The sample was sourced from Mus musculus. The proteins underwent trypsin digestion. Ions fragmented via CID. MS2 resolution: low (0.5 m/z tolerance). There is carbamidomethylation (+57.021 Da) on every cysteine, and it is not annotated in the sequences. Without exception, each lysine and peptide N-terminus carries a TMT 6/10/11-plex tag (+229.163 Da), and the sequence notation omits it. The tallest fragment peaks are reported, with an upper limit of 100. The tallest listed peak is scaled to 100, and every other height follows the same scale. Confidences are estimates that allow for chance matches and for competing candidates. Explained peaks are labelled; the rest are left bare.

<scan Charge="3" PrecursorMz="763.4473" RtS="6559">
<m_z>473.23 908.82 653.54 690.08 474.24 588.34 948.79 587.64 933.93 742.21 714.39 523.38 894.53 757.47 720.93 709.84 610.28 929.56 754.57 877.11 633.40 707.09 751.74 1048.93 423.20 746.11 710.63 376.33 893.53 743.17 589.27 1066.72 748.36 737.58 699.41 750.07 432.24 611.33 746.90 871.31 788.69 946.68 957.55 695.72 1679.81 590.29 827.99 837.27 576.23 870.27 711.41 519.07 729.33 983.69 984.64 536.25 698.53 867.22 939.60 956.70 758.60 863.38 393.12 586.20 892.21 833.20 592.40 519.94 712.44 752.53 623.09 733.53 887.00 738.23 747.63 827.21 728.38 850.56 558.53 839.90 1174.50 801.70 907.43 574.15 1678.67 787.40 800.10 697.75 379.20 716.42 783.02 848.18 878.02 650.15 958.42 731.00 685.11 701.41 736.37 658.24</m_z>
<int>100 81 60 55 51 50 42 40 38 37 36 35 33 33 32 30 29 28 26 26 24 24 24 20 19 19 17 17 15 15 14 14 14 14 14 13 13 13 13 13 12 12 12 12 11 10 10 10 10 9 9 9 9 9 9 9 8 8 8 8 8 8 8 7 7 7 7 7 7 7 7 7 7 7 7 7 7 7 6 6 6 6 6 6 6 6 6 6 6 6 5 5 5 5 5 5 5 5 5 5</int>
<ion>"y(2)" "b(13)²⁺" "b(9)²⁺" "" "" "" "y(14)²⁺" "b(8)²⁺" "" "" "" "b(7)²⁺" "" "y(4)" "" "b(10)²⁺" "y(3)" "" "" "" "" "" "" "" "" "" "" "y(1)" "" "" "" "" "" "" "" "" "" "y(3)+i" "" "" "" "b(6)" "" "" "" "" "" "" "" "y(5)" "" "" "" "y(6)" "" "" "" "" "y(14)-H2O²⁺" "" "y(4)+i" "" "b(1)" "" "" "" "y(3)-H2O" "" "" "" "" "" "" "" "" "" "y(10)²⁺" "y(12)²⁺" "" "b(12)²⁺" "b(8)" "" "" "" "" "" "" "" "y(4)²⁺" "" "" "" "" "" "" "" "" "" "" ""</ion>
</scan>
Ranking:
  YPVPFLVEMLLFHPK (99%)
Elemental formula: C108[13C]8H176N20[15N]2O23S
Mass error: -0.3 ppm
Bonds covered: 12 of 14
Precursor neutral mass: 2287.320 Da